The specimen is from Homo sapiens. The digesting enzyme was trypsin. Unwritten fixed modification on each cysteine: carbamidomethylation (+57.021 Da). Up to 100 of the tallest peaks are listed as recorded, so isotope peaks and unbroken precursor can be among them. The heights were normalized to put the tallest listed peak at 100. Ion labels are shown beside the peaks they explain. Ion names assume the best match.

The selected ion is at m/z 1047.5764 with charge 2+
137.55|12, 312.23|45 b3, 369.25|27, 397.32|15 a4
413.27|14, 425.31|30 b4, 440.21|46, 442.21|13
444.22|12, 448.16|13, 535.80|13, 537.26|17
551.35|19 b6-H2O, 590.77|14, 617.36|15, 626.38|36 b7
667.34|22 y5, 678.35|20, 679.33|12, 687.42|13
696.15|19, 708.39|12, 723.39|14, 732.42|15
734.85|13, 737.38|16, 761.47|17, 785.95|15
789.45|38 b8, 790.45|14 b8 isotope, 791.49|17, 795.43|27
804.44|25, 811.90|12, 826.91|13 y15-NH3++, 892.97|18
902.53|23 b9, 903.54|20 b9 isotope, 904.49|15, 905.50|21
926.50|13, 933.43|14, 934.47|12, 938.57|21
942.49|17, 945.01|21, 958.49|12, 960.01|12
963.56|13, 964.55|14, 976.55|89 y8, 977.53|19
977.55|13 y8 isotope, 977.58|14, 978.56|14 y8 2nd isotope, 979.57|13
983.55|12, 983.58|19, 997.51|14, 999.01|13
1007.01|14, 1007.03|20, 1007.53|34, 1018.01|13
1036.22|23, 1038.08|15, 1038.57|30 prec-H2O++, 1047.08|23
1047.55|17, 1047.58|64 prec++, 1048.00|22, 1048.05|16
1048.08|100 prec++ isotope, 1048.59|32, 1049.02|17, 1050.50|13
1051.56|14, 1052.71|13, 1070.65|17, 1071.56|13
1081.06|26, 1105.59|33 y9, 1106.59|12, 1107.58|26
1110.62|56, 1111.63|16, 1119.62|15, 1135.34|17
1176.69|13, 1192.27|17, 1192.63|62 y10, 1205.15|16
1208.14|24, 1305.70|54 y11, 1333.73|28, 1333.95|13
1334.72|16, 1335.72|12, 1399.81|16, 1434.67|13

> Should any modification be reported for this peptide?
No, nothing to report.

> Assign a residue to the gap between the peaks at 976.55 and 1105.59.
Observed 129.04, residue mass 129.04, matched to glutamate (E).

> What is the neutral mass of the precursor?
2093.138 Da = 2 × (m/z − 1.00728).

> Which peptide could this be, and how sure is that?
VLVLGSGYISEPVLEYLSR
Certainty: confident